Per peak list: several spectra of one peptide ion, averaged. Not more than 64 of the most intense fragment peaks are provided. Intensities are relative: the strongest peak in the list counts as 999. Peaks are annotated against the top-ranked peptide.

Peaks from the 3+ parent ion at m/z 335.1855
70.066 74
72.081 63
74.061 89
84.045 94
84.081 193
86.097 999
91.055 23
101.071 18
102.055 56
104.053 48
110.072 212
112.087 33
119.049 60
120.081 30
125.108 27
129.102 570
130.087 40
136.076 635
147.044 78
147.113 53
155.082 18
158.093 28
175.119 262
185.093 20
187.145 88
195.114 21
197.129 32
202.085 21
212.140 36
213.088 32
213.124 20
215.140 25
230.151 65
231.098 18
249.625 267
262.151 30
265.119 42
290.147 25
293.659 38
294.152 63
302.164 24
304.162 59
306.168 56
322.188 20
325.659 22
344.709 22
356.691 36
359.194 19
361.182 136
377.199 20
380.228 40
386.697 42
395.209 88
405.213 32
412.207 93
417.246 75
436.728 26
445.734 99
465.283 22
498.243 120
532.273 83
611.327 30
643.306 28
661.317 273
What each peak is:
- 74.06: imm(T)
- 84.05: imm(E-H2O)
- 84.08: imm(K-NH3)
- 86.10: imm(L/I)
- 102.06: imm(E)
- 112.09: imm(R-NH3)
- 158.09: y1-NH3
- 175.12: y1
- 187.15: a2
- 197.13: b2-H2O
- 215.14: b2
- 304.16: y2
- 359.19: int(TKE)
- 386.70: y6-NH3²⁺
- 395.21: y6²⁺
- 417.25: y3
- 436.73: y7-H2O²⁺
- 445.73: y7²⁺
- 532.27: y4
- 643.31: y5-H2O
- 661.32: y5
Peptide candidates:
1. ITKEDIER (prob. 99%)
Formula: C42H74N12O16
Share of listed intensity explained: 45%
Cleavages seen: 7 of 7
Residues whose order the peaks leave open: none

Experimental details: The material is from Escherichia coli. Method used for fragmentation: HCD.